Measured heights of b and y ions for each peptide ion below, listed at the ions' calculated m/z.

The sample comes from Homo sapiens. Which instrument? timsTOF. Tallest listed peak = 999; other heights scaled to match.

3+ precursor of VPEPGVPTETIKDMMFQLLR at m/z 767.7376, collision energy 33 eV
288.203; 670 <y2>,
326.171; 999 <b3>,
480.245; 464 <b5>,
579.314; 651 <b6>,
591.312; 400 <y9++>,
676.414; 670 <y5>,
682.359; 599 <b13++>,
698.378; 503 <y11++>,
747.879; 419 <b14++>,
777.414; 445 <b8>,
807.455; 193 <y6>,
861.950; 580 <y14++>,
906.457; 522 <b9>,
911.484; 303 <y15++>,
938.495; 245 <y7>,
988.521; 947 <y17++>,
1007.504; 716 <b10>,
1053.042; 284 <y18++>,
1053.522; 516 <y8>,
1064.047; 316 <b19++>,
1101.568; 464 <y19++>,
1120.589; 329 <b11>,
1181.617; 696 <y9>

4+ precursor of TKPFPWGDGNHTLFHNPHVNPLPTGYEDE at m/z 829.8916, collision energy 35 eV
230.150; 320 <b2>,
263.087; 258 <y2>,
327.203; 364 <b3>,
379.205; 280 <b6++>,
392.130; 345 <y3>,
474.271; 139 <b4>,
555.193; 216 <y4>,
571.324; 233 <b5>,
612.215; 243 <y5>,
619.291; 342 <b11++>,
713.262; 129 <y6>,
734.341; 268 <y13++>,
757.403; 327 <b6>,
799.891; 305 <b14++>,
810.315; 999 <y7>,
814.425; 253 <b7>,
859.892; 330 <y15++>,
868.421; 360 <b15++>,
925.442; 196 <b16++>,
929.452; 112 <b8>,
986.473; 124 <b9>,
1020.452; 169 <y9>,
1040.492; 335 <y18++>,
1042.498; 181 <b18++>,
1092.032; 179 <b19++>,
1134.495; 146 <y10>,
1149.054; 136 <b20++>,
1166.043; 342 <y20++>,
1197.580; 186 <b21++>,
1233.563; 350 <y11>,
1254.122; 119 <b22++>,
1422.144; 92 <y25++>

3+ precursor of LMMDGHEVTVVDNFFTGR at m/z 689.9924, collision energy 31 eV
333.188; 446 <y3>,
457.199; 538 <b8++>,
478.235; 561 <y8++>,
480.257; 999 <y4>,
507.723; 719 <b9++>,
527.769; 596 <y9++>,
557.257; 553 <b10++>,
578.293; 258 <y10++>,
627.325; 611 <y5>,
664.305; 230 <b12++>,
685.280; 188 <b6>,
721.326; 573 <b13++>,
741.368; 607 <y6>,
794.860; 522 <b14++>,
814.322; 177 <b7>,
846.902; 323 <y15++>,
856.395; 661 <y7>,
912.423; 246 <y16++>,
913.391; 280 <b8>,
955.463; 273 <y8>,
977.943; 288 <y17++>,
1014.438; 665 <b9>,
1054.532; 377 <y9>,
1113.507; 645 <b10>,
1155.579; 277 <y10>,
1212.575; 277 <b11>,
1254.648; 219 <y11>,
1327.602; 373 <b12>,
1383.690; 169 <y12>

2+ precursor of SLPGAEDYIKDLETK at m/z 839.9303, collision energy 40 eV
201.123; 999 <b2>,
248.160; 521 <y2>,
355.198; 676 <b4>,
377.203; 683 <y3>,
426.235; 397 <b5>,
490.287; 845 <y4>,
555.277; 367 <b6>,
605.314; 955 <y5>,
670.304; 521 <b7>,
733.409; 521 <y6>,
833.368; 735 <b8>,
846.493; 720 <y7>,
946.452; 874 <b9>,
1009.556; 551 <y8>,
1074.547; 404 <b10>,
1124.583; 624 <y9>,
1189.573; 323 <b11>,
1253.626; 294 <y10>,
1302.658; 735 <b12>,
1381.685; 338 <y12>,
1431.700; 441 <b13>,
1478.737; 242 <y13>,
1532.748; 250 <b14>

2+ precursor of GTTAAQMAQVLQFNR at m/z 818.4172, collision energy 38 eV
289.162; 71 <y2>,
331.161; 233 <b4>,
402.198; 96 <b5>,
436.230; 805 <y3>,
530.257; 324 <b6>,
564.289; 999 <y4>,
661.297; 397 <b7>,
677.373; 210 <y5>,
732.335; 171 <b8>,
776.441; 214 <y6>,
860.393; 210 <b9>,
904.500; 395 <y7>,
959.461; 388 <b10>,
975.537; 461 <y8>,
1072.546; 135 <b11>,
1106.578; 524 <y9>,
1200.604; 78 <b12>,
1234.636; 356 <y10>,
1305.673; 353 <y11>,
1347.673; 121 <b13>,
1376.710; 176 <y12>

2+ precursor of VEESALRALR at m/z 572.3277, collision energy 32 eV
288.203; 345 <y2>,
358.161; 445 <b3>,
628.425; 259 <y5>,
629.314; 999 <b6>,
785.415; 634 <b7>,
856.452; 115 <b8>,
915.537; 206 <y8>,
969.536; 133 <b9>,
1044.580; 124 <y9>

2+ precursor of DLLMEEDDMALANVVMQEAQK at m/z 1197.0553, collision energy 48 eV
346.208; 696 <y3>,
475.251; 928 <y4>,
602.285; 686 <b5>,
731.328; 878 <b6>,
734.350; 818 <y6>,
833.419; 717 <y7>,
932.487; 293 <y8>,
1046.530; 949 <y9>,
1092.422; 737 <b9>,
1117.567; 373 <y10>,
1163.459; 858 <b10>,
1230.651; 504 <y11>,
1276.544; 464 <b11>,
1301.688; 293 <y12>,
1347.581; 999 <b12>,
1547.756; 656 <y14>,
1659.760; 464 <b15>